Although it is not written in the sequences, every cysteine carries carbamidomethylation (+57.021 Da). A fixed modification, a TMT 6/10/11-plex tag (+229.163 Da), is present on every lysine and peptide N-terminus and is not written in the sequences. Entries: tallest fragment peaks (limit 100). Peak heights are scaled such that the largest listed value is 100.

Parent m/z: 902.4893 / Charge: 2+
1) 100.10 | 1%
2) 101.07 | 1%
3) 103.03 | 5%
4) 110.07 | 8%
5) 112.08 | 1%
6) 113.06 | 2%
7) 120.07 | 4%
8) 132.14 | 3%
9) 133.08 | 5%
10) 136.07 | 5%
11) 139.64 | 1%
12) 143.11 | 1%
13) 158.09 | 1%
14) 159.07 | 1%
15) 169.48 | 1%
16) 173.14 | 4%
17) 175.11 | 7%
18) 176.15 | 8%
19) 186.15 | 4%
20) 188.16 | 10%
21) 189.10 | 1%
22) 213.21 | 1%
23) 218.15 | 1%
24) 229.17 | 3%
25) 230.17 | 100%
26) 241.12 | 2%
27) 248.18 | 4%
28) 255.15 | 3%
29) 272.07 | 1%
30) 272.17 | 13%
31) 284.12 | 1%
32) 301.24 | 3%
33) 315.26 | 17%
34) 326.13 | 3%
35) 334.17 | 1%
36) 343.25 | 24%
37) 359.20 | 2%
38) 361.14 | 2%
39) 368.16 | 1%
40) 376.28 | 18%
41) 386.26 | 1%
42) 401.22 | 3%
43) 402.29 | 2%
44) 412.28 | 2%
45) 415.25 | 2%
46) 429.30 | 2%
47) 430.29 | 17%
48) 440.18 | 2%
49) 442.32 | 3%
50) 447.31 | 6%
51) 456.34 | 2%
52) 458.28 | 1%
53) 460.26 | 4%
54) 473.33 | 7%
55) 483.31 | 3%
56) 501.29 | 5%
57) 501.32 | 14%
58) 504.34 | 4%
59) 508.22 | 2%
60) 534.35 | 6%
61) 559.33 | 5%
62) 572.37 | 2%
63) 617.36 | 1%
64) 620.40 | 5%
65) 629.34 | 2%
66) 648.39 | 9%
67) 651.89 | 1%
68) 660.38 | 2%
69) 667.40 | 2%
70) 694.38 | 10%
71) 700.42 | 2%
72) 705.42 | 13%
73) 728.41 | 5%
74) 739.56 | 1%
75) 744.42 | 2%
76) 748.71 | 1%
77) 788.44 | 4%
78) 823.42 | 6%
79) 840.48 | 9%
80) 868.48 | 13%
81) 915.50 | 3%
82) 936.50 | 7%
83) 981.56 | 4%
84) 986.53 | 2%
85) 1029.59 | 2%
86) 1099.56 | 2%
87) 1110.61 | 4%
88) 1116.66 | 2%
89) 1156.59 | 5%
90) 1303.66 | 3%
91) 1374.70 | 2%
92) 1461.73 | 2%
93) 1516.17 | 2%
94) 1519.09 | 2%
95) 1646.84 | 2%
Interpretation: ISAFGYLECSAK (99%)
Modified residues: only the fixed ones
Molecular formula: C76[13C]8H132N16[15N]2O23S
Monoisotopic mass: 1802.9643 Da
Bonds covered: 11 of 11
Stretches of unproven order: none
Assigned peaks:
  230.17 intact tag
  315.26 a1
  343.25 b1
  368.16 internal FGY
  376.28 y1
  402.29 a2
  412.28 b2-H2O
  429.30 y2-H2O
  430.29 b2
  447.31 y2
  473.33 a3
  483.31 b3-H2O
  501.32 b3
  534.35 y3
  620.40 a4
  648.39 b4
  694.38 y4
  705.42 b5
  823.42 y5
  840.48 a6
  868.48 b6
  936.50 y6
  981.56 b7
  1099.56 y7
  1110.61 b8
  1156.59 y8
  1303.66 y9
  1374.70 y10
  1461.73 y11

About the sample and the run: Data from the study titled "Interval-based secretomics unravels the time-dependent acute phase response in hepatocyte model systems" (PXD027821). Origin (species): Homo sapiens. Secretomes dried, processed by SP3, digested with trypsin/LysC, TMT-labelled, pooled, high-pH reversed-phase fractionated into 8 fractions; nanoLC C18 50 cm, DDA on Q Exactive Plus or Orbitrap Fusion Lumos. The sample: material: secretome (cell culture supernatant). Proteins were subjected to digestion with trypsin.